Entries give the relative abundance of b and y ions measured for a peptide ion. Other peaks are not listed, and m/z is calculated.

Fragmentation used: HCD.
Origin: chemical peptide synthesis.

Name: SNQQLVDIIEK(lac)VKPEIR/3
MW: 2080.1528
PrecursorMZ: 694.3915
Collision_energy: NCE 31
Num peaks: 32
175.119 42 y1
202.082 42 b2
257.653 3 y4 2+
288.203 55 y2
321.700 4 y5 2+
330.141 37 b3
417.246 5 y3
458.199 23 b4
514.298 89 y4
535.814 14 y8 2+
571.283 11 b5
592.356 20 y9 2+
642.393 42 y5
648.898 20 y10 2+
670.352 5 b6
670.856 6 b11 2+
706.411 63 y11 2+
741.462 32 y6
755.946 100 y12 2+
784.438 1 b13 2+
785.379 10 b7
812.488 68 y13 2+
876.517 17 y14 2+
897.486 1 b15 2+
898.463 25 b8
940.546 5 y15 2+
941.578 23 y7
1011.547 15 b9
1070.620 37 y8
1183.704 6 y9
1296.789 2 y10
1411.816 7 y11

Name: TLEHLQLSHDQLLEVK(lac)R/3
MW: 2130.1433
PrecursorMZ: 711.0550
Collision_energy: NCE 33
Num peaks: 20
175.119 100 y1
215.139 37 b2
461.753 9 b8 2+
474.303 21 y3
481.241 14 b4
587.796 15 b10 2+
594.325 17 b5
603.346 42 y4
605.333 10 y9 2+
648.849 14 y10 2+
651.826 25 b11 2+
716.430 55 y5
769.420 13 y12 2+
825.962 12 y13 2+
829.514 24 y6
894.492 27 y14 2+
922.499 31 b8
957.573 25 y7
1072.600 24 y8
1296.691 14 y10

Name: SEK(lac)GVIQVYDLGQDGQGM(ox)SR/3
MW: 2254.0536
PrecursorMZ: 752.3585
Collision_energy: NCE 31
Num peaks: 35
175.119 100 y1
209.103 3 b3 2+
217.082 5 b2
262.151 19 y2
343.690 6 b6 2+
407.719 2 b7 2+
409.186 11 y3
417.198 16 b3
466.208 31 y4
474.219 15 b4
476.201 14 y9 2+
573.288 36 b5
594.266 11 y5
596.298 35 b10 2+
651.288 17 y6
652.840 21 b11 2+
686.372 31 b6
721.322 37 y13 2+
766.315 48 y7
785.352 1 y14 2+
814.430 19 b7
831.404 4 b15 2+
891.428 11 y16 2+
894.373 6 y8
913.499 16 b8
919.939 4 y17 2+
951.395 33 y9
997.462 2 b18 2+
1064.479 5 y10
1076.562 6 b9
1179.506 8 y11
1191.589 3 b10
1304.673 6 b11
1342.569 2 y12
1441.638 4 y13

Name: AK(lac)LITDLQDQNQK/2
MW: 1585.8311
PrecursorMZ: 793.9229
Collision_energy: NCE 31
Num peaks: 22
147.113 6 y1
272.160 100 b2
275.171 2 y2
385.245 65 b3
389.214 7 y3
498.329 5 b4
517.273 11 y4
535.790 1 b9 2+
545.262 1 y9 2+
599.376 2 b5
632.300 14 y5
658.346 1 y11 2+
714.403 3 b6
760.358 7 y6
827.487 1 b7
873.442 12 y7
955.546 1 b8
988.469 13 y8
1089.517 42 y9
1198.631 1 b10
1202.601 21 y10
1315.685 27 y11

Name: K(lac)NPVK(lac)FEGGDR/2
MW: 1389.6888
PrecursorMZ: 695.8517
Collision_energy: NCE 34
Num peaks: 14
175.119 25 y1
315.166 30 b2
347.167 4 y3
404.189 16 y4
412.219 4 b3
440.712 4 y7 2+
511.287 5 b4
533.231 10 y5
538.772 29 y9 2+
680.300 28 y6
880.416 34 y7
979.484 10 y8
1076.537 100 y9
1190.580 8 y10